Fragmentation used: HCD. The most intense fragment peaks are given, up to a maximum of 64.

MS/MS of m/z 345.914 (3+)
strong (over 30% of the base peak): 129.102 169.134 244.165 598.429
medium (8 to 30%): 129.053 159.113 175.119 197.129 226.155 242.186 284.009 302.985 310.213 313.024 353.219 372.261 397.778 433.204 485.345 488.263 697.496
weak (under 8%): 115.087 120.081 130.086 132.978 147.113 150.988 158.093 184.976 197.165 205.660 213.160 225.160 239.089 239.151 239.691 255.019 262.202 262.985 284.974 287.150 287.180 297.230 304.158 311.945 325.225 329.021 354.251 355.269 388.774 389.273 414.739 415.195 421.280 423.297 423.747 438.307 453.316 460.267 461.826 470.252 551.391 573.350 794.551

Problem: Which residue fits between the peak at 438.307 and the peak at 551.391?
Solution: The interval measures 113.084 and matches leucine or isoleucine (L/I), residue mass 113.084.

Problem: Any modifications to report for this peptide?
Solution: No, there is none to report.

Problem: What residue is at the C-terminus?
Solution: Lysine [K].

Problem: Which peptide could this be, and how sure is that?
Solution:
* LKPVILKPK	99%

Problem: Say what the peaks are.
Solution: 129.102 y1-H2O | 244.165 y2 | 598.429 y5 | 397.778 y7^2 | 485.345 y4 | 226.155 y2-H2O | 372.261 y3 | 697.496 y6 | 310.213 int(PVI) | 242.186 b2 | 438.307 b4 | 421.280 b4-NH3 | 147.113 y1 | 461.826 y8^2 | 423.297 int(PVIL) | 551.391 b5 | 453.316 y8-NH3^2 | 130.086 y1-NH3 | 794.551 y7 | 354.251 y3-H2O | 225.160 b2-NH3 | 325.225 int(KPV) | 355.269 int(ILK)

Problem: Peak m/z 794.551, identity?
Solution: m/z 794.551 is assigned as y7, that is, the last 7 residues (PVILKPK), charge 1+.

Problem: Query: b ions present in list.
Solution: b2, b4 and b5.